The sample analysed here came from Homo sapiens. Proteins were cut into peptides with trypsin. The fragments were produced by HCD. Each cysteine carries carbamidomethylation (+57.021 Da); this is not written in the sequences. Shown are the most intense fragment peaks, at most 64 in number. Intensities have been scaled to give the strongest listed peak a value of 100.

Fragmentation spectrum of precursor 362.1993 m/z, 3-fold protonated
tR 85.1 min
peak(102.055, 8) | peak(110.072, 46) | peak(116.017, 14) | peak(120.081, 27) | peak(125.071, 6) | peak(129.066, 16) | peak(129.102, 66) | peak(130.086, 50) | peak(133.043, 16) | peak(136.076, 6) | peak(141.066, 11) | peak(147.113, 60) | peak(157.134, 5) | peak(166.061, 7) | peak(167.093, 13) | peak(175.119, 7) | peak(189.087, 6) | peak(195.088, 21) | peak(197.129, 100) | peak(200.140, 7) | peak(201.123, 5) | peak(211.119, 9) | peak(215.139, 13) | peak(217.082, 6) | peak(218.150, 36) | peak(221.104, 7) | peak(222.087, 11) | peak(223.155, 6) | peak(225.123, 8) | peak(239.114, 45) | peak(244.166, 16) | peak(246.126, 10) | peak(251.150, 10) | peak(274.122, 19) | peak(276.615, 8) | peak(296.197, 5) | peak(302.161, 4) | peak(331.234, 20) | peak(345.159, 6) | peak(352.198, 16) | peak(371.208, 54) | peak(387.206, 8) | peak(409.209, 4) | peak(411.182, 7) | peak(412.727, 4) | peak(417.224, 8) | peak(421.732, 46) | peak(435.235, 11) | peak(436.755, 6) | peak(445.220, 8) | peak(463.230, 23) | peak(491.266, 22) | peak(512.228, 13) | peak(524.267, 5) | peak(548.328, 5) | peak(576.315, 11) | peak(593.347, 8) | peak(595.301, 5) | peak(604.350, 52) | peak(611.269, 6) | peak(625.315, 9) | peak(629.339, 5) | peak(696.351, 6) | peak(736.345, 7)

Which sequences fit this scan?
ELTHLCLAK
How sure: near certain, 99%

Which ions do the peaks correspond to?
102.055	a1+
110.072	imm(H)
129.102	y1-H2O+
130.086	y1-NH3+
133.043	imm(C(cam))
147.113	y1+
200.140	y2-H2O+
201.123	y2-NH3+
211.119	internal-TH-CO
215.139	a2+
218.150	y2+
221.104	internal-TH-H2O
223.155	internal-HL-CO
225.123	b2-H2O+
239.114	internal-TH
246.126	internal-LC-CO
251.150	internal-HL
274.122	internal-LC
331.234	y3+
345.159	internal-CLA
352.198	internal-LTH
371.208	y6++
387.206	internal-LCL
411.182	internal-HLC
412.727	y7-H2O++
421.732	y7++
463.230	b4-H2O+
491.266	y4+
512.228	internal-THLC
524.267	internal-HLCL
576.315	b5-H2O+
604.350	y5+
736.345	b6-H2O+